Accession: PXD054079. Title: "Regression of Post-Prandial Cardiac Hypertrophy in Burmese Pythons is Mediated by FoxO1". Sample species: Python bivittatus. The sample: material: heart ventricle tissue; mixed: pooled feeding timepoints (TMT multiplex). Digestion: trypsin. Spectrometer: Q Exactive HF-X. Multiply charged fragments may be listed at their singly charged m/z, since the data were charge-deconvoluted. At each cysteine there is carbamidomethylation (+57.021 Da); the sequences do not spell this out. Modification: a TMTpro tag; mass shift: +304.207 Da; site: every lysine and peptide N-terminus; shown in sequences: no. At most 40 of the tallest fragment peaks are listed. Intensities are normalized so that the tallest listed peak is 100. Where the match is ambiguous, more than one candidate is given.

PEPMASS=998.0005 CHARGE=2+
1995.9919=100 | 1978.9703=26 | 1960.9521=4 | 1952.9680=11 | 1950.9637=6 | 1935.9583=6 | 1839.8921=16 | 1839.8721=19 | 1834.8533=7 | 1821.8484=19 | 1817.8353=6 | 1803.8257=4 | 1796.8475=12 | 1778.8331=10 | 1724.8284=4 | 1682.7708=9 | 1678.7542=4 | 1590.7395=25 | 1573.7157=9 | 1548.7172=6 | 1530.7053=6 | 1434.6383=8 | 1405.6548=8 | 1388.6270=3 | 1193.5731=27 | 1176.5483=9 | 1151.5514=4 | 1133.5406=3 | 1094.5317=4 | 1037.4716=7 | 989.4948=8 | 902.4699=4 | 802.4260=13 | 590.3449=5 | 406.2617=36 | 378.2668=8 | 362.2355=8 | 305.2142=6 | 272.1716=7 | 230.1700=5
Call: TPSPDYEFYYRPR
Certainty: high
Other candidates: none
Modifications: only the fixed ones
Elemental formula: C87[13C]7H132N20[15N]2O26
Calculated mass: 1993.9859 Da
Precursor error: +0.3 ppm
Matched intensity: 28%
Bonds covered: 5 of 12
Protein match: Titin (TTN, A0A9F5I8Y1)
Position in protein: 31365-31377
Fragment matches: 272.1716 y2, 1193.5731 y8, 1405.6548 y10, 406.2617 b1, 590.3449 b3, 802.4260 b5, 1094.5317 b7, 1176.5483 y8-NH3, 1388.6270 y10-NH3, 378.2668 a1, 989.4948 precursor-NH3(2+), 305.2142 cleaved tag